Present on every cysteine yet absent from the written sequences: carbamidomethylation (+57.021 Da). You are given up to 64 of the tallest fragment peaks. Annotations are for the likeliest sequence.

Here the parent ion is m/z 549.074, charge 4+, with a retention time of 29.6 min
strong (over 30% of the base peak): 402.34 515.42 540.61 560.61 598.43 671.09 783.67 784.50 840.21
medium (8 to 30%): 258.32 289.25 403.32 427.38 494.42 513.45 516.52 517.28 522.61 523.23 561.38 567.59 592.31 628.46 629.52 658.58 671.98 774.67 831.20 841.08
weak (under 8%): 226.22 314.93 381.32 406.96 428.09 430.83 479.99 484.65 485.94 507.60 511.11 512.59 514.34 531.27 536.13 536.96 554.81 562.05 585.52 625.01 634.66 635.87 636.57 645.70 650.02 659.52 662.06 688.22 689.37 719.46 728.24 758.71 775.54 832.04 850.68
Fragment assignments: 783.67 b15(2+), 402.34 y3, 840.21 b16(2+), 515.42 y4, 671.09 b13(2+), 628.46 y5, 567.59 y15(3+), 427.38 y7(2+), 403.32 y3 isotope, 774.67 b15-H2O(2+), 258.32 y4(2+), 831.20 b16-H2O(2+), 658.58 y11(2+), 494.42 b5, 289.25 y2, 381.32 b4, 719.46 b14(2+), 758.71 y13(2+)
Suggested sequence: PVALIPSSIPHEVPQILINR
Certainty: 0.99
Modifications: none
Calculated monoisotopic mass: 2192.2681 Da
Backbone bonds with an ion: 10 of 19
Neutral mass: 2192.267 Da

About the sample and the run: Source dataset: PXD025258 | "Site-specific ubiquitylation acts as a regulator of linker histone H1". The study makes linker histone H1.2 carrying ubiquitin at defined lysines (K17, K64, K206) by click chemistry. It maps the ubiquitin-dependent interactome in HEK 293T lysate by affinity purification-MS and checks the products by intact-mass and peptide MS. The one deposited run is an intact-mass measurement on a micrOTOF II. The enzyme used for digestion was trypsin. Fragmentation by CID. Fragment m/z values are accurate only to about 0.5.